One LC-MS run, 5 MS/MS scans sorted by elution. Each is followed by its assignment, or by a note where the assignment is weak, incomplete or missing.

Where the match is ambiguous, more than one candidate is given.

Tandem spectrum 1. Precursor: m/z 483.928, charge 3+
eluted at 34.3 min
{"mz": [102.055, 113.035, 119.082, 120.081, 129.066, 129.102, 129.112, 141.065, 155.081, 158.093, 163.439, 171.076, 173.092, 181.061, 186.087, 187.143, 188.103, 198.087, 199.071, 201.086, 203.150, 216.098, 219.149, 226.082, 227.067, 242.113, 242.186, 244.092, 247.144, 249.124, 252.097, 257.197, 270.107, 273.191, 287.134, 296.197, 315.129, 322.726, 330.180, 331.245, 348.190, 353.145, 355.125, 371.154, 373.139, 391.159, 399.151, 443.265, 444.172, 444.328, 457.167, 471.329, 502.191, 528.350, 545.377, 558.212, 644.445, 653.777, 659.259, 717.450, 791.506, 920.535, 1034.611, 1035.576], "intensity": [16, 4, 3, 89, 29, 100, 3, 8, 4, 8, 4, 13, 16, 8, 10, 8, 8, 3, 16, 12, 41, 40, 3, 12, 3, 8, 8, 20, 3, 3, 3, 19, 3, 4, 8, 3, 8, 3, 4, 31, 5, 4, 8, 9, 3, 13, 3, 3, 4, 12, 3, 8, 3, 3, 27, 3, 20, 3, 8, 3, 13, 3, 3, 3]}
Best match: TNAENEFVTIK(prop)K [85%]; TNAENEFVTIKK(prop) [5%]
The fragments leave the site open.
Bonds covered: 6 of 11
Stretches of unproven order: T1-N2, E4-N5, T9-K12
Peaks accounted for, assuming the first: E immonium at 102.055, F immonium at 120.081, y1-18 at 129.102, a2 at 188.103, b2-18 at 198.087, b2-17 at 199.071, b2 at 216.098, b3-17 at 270.107, y4^2 at 273.191, b3 at 287.134, int(NAE) at 315.129, y5^2 at 322.726, int(FVT-18) at 330.180, int(FVT) at 348.190, int(ENE-18) at 355.125, int(ENE) at 373.139, int(NEF) at 391.159, b4-17 at 399.151, int(AENE) at 444.172, y4-17 at 528.350, y5 at 644.445, b6 at 659.259, y6 at 791.506, y7 at 920.535

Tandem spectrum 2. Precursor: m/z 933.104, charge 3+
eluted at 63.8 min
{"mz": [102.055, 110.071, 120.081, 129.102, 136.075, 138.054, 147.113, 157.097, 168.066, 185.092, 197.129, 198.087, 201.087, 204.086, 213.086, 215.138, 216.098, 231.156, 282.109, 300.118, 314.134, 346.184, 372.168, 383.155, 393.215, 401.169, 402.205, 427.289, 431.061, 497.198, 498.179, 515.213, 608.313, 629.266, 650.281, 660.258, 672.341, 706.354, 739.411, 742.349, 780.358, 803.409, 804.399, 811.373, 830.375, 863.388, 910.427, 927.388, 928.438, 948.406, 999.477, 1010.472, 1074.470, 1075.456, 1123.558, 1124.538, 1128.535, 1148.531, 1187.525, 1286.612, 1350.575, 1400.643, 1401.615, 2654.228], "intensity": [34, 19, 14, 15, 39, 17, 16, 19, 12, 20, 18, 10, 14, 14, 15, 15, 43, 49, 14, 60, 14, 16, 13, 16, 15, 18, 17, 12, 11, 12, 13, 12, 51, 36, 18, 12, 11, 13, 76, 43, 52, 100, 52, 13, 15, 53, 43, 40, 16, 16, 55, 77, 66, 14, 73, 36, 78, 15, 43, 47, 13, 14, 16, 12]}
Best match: AYHEQLSVSEITNAC[+71.0371]FEPANQM[+15.9949]VK as its M+1 isotope [75%]; AYHEQLSVSEITN[+0.9840]AC[+71.0371]FEPANQM[+15.9949]VK [10%]
Either deamidation, or the instrument picked a heavier isotope.
Peaks accounted for, assuming the first: E immonium at 102.055, H immonium at 110.071, F immonium at 120.081, y1-18 at 129.102, Y immonium at 136.075, y1 at 147.113, b3 at 372.168, y3 at 393.215, y7^2 at 402.205, b5 at 629.266, y6 at 706.354, y7-64 at 739.411, b6 at 742.349, y7 at 803.409, b7-18 at 811.373, b8-18 at 910.427, b8 at 928.438, y20^2 at 1148.531

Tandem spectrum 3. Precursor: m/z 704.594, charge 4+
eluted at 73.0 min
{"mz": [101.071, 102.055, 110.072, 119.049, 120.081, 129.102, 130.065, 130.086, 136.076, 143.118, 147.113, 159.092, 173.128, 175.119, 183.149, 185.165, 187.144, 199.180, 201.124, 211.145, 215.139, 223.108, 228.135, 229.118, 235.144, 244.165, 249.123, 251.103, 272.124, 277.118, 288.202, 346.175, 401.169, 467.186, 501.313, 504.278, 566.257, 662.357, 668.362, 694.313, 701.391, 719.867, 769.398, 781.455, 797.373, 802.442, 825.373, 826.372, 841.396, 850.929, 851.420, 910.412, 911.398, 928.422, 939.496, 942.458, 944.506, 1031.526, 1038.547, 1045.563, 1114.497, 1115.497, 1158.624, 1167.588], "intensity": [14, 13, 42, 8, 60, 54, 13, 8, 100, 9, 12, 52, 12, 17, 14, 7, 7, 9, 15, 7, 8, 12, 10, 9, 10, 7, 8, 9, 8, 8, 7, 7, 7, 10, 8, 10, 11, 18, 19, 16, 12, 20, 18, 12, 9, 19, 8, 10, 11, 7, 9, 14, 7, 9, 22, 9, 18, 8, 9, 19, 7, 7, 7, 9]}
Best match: EHAEVQFSWYVDGVEVHTAETRPK as its M+1 isotope [99%]
Bonds covered: 15 of 23
Stretches of unproven order: E1-E4, G13-V16, A19-E20, T21-R22
Peaks accounted for: Q immonium at 101.071, a1 at 102.055, H immonium at 110.072, F immonium at 120.081, y1-18 at 129.102, y1-17 at 130.086, Y immonium at 136.076, y1 at 147.113, W immonium at 159.092, int(EV-28) at 201.124, int(VQ) at 228.135, int(EV) at 229.118, y2 at 244.165, int(VDG) at 272.124, int(DGVE) at 401.169, b4 at 467.186, y4 at 501.313, b5 at 566.257, y12^2 at 662.357, b6 at 694.313, y6 at 701.391, y13^2 at 719.867, y14^2 at 769.398, y7 at 802.442, b7 at 841.396, y15^2 at 850.929, b8-18 at 910.412, b8-17 at 911.398, b8 at 928.422, y8 at 939.496, b9 at 1114.497, b9 iso1 at 1115.497

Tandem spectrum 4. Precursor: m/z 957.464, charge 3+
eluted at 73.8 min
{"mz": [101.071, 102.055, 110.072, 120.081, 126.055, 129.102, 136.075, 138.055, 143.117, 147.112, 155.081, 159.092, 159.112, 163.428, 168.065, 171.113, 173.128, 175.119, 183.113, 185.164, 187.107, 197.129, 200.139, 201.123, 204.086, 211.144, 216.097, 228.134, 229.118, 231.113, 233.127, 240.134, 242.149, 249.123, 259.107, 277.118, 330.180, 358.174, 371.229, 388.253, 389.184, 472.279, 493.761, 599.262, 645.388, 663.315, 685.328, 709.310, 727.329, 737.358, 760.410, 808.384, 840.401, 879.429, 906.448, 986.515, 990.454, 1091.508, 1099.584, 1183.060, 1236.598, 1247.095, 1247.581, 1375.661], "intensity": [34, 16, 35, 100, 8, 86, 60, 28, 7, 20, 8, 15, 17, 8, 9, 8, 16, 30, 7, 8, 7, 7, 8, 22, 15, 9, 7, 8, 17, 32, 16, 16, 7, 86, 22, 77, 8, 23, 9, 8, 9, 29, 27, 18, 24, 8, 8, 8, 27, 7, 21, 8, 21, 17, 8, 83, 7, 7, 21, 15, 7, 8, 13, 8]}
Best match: EFVEGTFTFHADLC[+71.0371]TLPEDEKQIK as its M+2 isotope [90%]
Peaks accounted for: Q immonium at 101.071, a1 at 102.055, H immonium at 110.072, F immonium at 120.081, y1-18 at 129.102, y1 at 147.112, int(VE-28) at 201.123, int(LP) at 211.144, int(VE) at 229.118, int(QI) at 242.149, a2 at 249.123, b2-18 at 259.107, b2 at 277.118, b3-18 at 358.174, y3-17 at 371.229, y3 at 388.253, int(LC[+71.0371]T) at 389.184, y8^2 at 493.761, int(PEDEK) at 599.262, y5 at 645.388, y6 at 760.410, y8 at 986.515, b17^2 at 990.454, y9 at 1099.584, y21^2 at 1247.095

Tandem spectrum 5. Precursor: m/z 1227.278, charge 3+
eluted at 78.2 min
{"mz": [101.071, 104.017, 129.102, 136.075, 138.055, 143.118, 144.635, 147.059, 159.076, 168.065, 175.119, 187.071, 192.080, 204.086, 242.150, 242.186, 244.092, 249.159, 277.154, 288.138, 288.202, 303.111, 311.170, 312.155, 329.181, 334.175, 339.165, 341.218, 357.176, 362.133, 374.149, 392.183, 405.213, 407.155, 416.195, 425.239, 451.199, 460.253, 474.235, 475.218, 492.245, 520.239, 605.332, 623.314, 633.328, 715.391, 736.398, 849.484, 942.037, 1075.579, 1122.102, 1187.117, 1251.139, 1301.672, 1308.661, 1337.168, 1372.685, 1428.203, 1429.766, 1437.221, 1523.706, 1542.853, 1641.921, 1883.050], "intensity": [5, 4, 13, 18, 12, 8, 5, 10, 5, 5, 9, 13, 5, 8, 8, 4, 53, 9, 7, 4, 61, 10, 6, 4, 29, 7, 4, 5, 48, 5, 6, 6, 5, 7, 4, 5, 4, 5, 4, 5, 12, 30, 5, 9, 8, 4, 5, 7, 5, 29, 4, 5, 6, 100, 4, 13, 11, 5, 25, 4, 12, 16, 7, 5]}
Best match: DAGIYIC[+71.0371]QAGDEESSADLQVLKPEPELIYGDLR as its M+1 isotope [85%]
Peaks accounted for: Q immonium at 101.071, Y immonium at 136.075, a2 at 159.076, y1 at 175.119, b2 at 187.071, int(LQ) at 242.150, int(LK) at 242.186, b3 at 244.092, int(IY-28) at 249.159, int(IY) at 277.154, int(IC[+71.0371]) at 288.138, y2 at 288.202, int(C[+71.0371]Q) at 303.111, a4 at 329.181, int(GIY) at 334.175, b4-18 at 339.165, int(LQV) at 341.218, b4 at 357.176, int(C[+71.0371]QA) at 374.149, int(AGIY) at 405.213, int(IC[+71.0371]Q) at 416.195, y7^2 at 425.239, int(YIC[+71.0371]) at 451.199, y4 at 460.253, a5 at 492.245, b5 at 520.239, a6 at 605.332, y5 at 623.314, b6 at 633.328, y12^2 at 715.391, y6 at 736.398, y7 at 849.484, y16^2 at 942.037, y9 at 1075.579, y20^2 at 1122.102, y22^2 at 1251.139, y11 at 1301.672, y23^2 at 1308.661, y24^2 at 1337.168, y25^2 at 1372.685, y26-17^2 at 1428.203, y12 at 1429.766, y13 at 1542.853, y14 at 1641.921, y16 at 1883.050

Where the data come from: Taxonomy: Sus scrofa domesticus. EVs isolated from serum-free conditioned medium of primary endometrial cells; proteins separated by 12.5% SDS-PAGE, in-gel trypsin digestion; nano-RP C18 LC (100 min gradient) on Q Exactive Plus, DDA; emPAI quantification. Recorded for this sample: strain: primary endometrial cells; material: extracellular vesicles from cell culture medium; medium: DMEM without fetal bovine serum. Proteins were cut into peptides with trypsin.